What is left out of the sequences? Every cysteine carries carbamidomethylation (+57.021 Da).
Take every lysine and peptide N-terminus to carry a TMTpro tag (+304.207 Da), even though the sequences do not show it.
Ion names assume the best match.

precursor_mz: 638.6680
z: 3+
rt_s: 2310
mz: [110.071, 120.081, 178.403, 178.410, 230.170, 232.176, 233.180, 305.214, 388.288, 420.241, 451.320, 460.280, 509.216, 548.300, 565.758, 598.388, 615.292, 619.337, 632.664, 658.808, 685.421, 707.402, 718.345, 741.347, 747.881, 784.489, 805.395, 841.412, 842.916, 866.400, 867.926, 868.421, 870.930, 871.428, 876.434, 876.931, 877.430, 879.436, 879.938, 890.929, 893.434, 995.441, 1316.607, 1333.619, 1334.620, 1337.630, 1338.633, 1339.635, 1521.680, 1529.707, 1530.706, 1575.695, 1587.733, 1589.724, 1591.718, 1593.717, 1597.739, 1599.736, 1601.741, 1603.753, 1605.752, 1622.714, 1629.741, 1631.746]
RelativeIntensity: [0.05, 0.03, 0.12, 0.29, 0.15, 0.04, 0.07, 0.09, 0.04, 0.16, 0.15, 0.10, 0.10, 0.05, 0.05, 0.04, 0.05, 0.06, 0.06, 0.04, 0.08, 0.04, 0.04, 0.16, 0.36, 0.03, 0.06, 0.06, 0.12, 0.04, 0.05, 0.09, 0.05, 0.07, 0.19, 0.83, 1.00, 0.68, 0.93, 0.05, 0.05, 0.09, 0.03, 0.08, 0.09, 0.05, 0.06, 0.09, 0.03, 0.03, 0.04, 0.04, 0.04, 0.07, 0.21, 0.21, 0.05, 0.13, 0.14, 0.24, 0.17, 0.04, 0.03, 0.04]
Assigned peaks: none
ID: unassigned

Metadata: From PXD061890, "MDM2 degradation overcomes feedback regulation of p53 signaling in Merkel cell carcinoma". Derived from Homo sapiens. The enzyme used for digestion was trypsin. Tandem mass spectra were obtained on Orbitrap Fusion Lumos by means of HCD fragmentation.